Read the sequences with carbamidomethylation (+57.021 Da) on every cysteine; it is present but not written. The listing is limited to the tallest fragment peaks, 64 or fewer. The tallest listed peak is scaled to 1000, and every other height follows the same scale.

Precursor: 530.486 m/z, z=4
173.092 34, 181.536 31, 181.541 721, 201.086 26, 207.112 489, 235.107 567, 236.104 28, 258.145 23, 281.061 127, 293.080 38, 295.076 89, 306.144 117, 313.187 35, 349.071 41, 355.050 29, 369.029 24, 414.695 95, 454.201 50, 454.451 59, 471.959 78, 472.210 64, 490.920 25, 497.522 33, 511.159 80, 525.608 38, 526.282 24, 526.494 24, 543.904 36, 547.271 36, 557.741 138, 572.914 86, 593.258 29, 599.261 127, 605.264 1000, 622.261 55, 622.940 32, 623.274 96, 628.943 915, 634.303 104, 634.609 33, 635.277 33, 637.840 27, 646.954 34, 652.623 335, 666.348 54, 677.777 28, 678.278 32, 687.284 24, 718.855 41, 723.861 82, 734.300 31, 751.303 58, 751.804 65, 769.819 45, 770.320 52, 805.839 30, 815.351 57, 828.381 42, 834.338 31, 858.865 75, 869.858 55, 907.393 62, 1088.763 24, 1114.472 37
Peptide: YAAPSKEEEGGGDGHSEAAEK, very high, 99%
PTMs: none
Explained intensity: 68%
Backbone bonds with an ion: 12 of 20
Source protein: TELO2-interacting protein 2 (TTI2, Q6NXR4)
Position in protein: 92-112
Protein's organism: Homo sapiens
Observed mass: 2117.915 Da
Residues whose order the peaks leave open: G14-H15, E17-K21
Marked peaks: 547.271 y5 | 634.303 y6 | 828.381 y8 | 414.695 y8++ | 472.210 y9++ | 1114.472 y12 | 557.741 y12++ | 622.261 y13++ | 751.303 y15++ | 815.351 y16++ | 543.904 y16+++ | 858.865 y17++ | 572.914 y17+++ | 907.393 y18++ | 605.264 y18+++ | 454.201 y18++++ | 628.943 y19+++ | 471.959 y19++++ | 652.623 y20+++ | 235.107 b2 | 306.144 b3 | 258.145 y2-H2O | 677.777 y14-H2O++ | 207.112 a2 | 173.092 int(EA-CO) | 201.086 int(EA) | 313.187 int(PSK) | 454.451 y18++++ M+1 | 678.278 y14-H2O++ M+1 | 751.804 y15++ M+1

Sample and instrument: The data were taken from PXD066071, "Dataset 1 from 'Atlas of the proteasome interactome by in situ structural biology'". The biological source of the sample is Homo sapiens. Conditions of this sample: treatment: in situ SDA crosslinking with UV; fraction: SEC fraction 9. Proteolysis was carried out with trypsin. The instrument used was Orbitrap Eclipse.